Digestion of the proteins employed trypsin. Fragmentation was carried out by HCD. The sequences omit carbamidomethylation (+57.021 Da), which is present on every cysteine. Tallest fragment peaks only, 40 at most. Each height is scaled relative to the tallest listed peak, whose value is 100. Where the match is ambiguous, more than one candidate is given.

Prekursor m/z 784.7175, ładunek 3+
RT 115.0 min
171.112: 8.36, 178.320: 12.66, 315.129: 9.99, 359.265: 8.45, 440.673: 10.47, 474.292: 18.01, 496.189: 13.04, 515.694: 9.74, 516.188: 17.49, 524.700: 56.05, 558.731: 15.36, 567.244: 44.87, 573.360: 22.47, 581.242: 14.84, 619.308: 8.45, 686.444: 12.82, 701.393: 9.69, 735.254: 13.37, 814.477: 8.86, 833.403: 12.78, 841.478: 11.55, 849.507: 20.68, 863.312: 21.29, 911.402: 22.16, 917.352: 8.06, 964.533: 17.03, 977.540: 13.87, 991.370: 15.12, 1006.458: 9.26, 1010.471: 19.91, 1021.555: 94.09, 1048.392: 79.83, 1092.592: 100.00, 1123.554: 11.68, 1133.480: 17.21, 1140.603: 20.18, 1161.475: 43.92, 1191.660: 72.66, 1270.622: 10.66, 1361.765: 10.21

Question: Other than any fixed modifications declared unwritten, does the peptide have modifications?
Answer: None.

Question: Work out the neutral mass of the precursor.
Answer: Mass (neutral) 2351.131 Da, computed as (m/z − 1.00728) × 3.

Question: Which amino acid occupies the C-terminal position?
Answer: Lysine, K.

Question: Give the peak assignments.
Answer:
359.265 → y3
474.292 → y4
573.360 → y5
686.444 → y6
849.507 → y7
964.533 → y8
1021.555 → y9
1092.592 → y10
1191.660 → y11
1361.765 → y13
735.254 → b6
863.312 → b7
991.370 → b8
496.189 → b8(2+)
1048.392 → b9
524.700 → b9(2+)
1161.475 → b10
581.242 → b10(2+)
515.694 → b9-H2O(2+)
516.188 → b9-NH3(2+)
1133.480 → a10
171.112 → GI internal

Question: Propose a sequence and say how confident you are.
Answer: MCGRDDQQGIVAGDYIVDVLK
Estimated confidence: 99%

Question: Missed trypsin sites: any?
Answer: 1, C-terminal to R4.

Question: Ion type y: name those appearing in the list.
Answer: y3, y4, y5, y6, y7, y8, y9, y10, y11 and y13.